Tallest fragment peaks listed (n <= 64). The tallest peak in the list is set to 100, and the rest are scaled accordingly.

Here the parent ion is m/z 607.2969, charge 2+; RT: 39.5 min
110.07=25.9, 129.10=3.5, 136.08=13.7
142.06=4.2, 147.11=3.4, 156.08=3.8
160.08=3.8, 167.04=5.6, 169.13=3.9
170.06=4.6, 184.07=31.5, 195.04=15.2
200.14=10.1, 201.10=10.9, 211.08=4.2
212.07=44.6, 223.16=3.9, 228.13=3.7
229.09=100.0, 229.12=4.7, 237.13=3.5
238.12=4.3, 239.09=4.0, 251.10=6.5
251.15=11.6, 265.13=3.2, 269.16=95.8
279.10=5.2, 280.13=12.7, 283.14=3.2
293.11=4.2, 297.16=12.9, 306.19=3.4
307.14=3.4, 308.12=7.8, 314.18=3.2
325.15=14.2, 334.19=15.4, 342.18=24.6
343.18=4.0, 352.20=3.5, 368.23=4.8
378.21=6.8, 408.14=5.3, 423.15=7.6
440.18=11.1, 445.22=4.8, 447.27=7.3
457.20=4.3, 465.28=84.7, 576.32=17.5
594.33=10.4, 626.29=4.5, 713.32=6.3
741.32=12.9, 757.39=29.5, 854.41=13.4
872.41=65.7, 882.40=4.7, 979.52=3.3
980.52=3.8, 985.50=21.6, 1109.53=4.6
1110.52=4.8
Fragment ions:
imm H 110.07
imm Y 136.08
int NI-CO 200.14
a2 201.10
b2-H2O 211.08
b2-NH3 212.07
int NI 228.13
b2 229.09
int ID 229.12
int VH 237.13
int DY-CO 251.10
y2-H2O 251.15
y2 269.16
int DY 279.10
int YE 293.11
a3 314.18
b3-NH3 325.15
int PVH 334.19
b3 342.18
y3 368.23
int DYE 408.14
b4-NH3 440.18
y4-H2O 447.27
b4 457.20
y4 465.28
y5-H2O 576.32
y5 594.33
y6 757.39
y7-H2O 854.41
y7 872.41
y8 985.50
Proposed peptide: NNIDYEPVHL
Conf.: 99%
Monoisotopic mass: 1212.5775 Da | Precursor mass error: +1.4 ppm | Bond coverage: 7 of 9 | Protein's organism: Homo sapiens | Neutral mass: 1212.579 Da | Order not shown by the fragments: H9-L10

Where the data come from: This sample is of Homo sapiens origin. These are HCD spectra.